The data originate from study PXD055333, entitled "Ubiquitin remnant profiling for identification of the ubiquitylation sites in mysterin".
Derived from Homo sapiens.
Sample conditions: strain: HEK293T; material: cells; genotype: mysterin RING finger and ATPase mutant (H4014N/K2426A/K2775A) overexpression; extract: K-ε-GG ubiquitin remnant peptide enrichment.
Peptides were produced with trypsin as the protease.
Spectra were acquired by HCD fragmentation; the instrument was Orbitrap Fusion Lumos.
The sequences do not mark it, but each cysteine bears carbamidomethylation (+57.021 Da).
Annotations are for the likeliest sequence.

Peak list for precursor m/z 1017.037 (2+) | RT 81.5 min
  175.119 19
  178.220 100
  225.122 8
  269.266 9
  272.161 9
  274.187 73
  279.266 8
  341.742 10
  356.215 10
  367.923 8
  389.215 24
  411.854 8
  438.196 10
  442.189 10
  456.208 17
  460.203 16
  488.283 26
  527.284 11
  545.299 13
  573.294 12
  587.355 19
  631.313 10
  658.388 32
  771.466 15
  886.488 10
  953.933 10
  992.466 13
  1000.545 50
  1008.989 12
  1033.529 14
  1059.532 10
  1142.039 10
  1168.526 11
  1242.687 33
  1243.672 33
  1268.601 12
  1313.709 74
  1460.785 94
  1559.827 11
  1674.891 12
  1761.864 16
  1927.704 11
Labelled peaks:
- y1 +R, 175.119
- y2 +V, 274.187
- y3 +D, 389.215
- y4 +V, 488.283
- y5 +V, 587.355
- y6 +A, 658.388
- y7 +L, 771.466
- y8 +D, 886.488
- y9 +N, 1000.545
- y10 +K(gg), 1242.687
- y11 +A, 1313.709
- y12 +F, 1460.785
- y14 +DV, 1674.891
- b3 +TGI, 272.161
- b6 +SDV, 573.294
- b9 +FAK(gg), 1033.529
- b5-H2O, 456.208
Proposed peptide: TGISDVFAK(gg)NDLAVVDVR
Conf.: 99%
Elemental formula: C88H145N25O30
Share of listed intensity explained: 58%
Cleavages seen: 14 of 17
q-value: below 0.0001
Protein match: Nucleolin (NCL, P19338)
Position in protein: 325-342
Taxon: Homo sapiens
Order not fixed by the main ion series: T1-I3, D5-V6